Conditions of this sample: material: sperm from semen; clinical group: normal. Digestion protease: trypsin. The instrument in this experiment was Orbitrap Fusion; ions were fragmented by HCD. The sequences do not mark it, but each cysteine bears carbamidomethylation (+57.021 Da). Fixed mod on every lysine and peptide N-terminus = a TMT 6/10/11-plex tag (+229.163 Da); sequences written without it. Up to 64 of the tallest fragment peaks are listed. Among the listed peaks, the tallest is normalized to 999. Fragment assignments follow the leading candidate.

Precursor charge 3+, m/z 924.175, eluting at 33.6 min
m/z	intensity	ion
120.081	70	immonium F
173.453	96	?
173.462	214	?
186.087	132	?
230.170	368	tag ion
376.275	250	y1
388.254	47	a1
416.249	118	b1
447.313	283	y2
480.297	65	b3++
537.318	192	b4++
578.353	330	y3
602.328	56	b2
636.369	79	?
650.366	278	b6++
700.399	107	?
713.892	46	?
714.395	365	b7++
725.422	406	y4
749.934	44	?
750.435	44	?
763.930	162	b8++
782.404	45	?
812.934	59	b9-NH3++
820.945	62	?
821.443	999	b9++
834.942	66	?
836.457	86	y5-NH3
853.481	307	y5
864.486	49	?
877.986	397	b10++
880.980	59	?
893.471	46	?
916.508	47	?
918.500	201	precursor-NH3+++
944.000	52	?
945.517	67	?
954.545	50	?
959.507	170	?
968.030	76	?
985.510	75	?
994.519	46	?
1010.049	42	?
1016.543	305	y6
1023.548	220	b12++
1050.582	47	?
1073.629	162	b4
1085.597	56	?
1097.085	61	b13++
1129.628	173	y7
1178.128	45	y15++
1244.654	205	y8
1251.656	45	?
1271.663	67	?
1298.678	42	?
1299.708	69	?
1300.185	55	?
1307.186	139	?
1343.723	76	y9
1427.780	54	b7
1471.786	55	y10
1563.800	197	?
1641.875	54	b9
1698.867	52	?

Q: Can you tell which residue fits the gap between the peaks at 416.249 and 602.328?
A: Observed difference: 186.079. Matching residue: tryptophan (W). Residue mass: 186.079.

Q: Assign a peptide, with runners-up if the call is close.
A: WWKNPEQVDLYQFMAK, 0.99

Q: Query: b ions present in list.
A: b1, b2, b3, b4, b6, b7, b8, b9, b10, b12 and b13.

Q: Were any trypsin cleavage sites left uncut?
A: Missed cleavages: 1; C-terminal to K3.

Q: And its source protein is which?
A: Methionine--tRNA ligase, cytoplasmic (MARS1, P56192), residues 539 to 554.